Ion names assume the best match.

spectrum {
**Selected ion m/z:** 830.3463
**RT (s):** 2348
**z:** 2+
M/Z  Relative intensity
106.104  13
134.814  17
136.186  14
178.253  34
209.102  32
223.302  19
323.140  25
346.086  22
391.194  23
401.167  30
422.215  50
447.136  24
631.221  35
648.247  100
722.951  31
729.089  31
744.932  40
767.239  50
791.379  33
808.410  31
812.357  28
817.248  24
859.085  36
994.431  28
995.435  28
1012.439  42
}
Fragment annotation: y6+ (648.247); b2+ +AH (209.102); b3+ +N (323.140); b4+ +V (422.215); b10+ (1012.439); y3-NH3+ (346.086); y4-NH3+ (447.136); y6-NH3+ (631.221); b10-H2O+ (994.431); b10-NH3+ (995.435); internal PSTD (401.167)
Proposed peptides:
#1 AHNVSTSNNSPSTDND: 85%
Mods: none | Calculated monoisotopic mass: 1658.6768 Da | Matched intensity: 49% | Bonds covered: 4 of 15 | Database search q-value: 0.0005 | Termini: one end was not made by the enzyme | Residues whose order the peaks leave open: A1-H2, S5-S10, P11-D16

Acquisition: Sample details: organism: Saccharomyces cerevisiae. The sample was digested using trypsin. How were the ions fragmented? By HCD.